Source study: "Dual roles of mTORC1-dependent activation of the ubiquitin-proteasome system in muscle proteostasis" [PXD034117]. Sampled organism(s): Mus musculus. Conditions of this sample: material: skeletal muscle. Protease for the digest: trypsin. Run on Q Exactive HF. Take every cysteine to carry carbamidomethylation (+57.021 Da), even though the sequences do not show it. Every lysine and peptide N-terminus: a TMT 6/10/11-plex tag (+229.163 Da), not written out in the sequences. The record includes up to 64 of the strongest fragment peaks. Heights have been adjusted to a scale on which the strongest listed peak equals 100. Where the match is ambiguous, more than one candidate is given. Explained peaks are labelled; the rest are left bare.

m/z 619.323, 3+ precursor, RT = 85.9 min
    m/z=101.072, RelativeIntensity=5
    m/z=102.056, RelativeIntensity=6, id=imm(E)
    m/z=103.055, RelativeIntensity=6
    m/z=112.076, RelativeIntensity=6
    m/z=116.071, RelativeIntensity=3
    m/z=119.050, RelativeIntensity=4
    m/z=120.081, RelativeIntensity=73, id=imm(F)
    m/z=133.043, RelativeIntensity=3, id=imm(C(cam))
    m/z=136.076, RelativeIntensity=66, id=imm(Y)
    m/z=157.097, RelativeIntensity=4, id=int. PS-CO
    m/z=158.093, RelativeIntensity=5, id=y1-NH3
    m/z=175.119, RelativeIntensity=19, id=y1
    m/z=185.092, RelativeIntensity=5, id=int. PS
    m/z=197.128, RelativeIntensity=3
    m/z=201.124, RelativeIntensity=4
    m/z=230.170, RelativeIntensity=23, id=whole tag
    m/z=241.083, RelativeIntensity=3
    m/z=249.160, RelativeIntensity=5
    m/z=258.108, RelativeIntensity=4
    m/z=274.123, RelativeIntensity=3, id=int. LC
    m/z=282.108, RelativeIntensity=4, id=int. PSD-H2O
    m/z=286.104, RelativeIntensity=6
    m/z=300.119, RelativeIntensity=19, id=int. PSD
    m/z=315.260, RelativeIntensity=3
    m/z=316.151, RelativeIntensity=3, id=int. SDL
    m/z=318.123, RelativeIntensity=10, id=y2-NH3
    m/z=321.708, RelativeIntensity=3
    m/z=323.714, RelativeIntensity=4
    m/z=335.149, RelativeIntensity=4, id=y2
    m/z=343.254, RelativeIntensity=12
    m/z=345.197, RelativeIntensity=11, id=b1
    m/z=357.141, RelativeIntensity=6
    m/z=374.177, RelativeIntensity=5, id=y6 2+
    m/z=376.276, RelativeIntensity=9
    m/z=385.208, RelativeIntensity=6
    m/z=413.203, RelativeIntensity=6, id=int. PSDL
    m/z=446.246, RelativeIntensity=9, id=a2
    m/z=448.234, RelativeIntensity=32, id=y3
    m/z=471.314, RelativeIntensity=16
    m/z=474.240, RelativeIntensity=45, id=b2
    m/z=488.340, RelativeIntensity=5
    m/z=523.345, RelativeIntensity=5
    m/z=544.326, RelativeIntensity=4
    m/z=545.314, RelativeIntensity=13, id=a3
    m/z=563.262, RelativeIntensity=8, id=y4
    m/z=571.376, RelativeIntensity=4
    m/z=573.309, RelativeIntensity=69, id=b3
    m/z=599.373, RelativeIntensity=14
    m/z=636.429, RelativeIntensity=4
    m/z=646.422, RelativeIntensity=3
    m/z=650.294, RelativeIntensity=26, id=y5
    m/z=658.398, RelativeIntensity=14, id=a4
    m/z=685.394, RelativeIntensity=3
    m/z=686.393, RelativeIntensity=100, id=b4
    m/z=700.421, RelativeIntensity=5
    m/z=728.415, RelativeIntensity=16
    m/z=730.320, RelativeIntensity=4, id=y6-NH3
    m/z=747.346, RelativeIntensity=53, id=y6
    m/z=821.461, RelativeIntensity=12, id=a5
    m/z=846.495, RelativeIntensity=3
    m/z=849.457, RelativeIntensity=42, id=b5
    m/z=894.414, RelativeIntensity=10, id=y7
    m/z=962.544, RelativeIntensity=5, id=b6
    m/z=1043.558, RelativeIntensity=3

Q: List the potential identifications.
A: DEVLYLFPSDLCR
Reliability: 0.99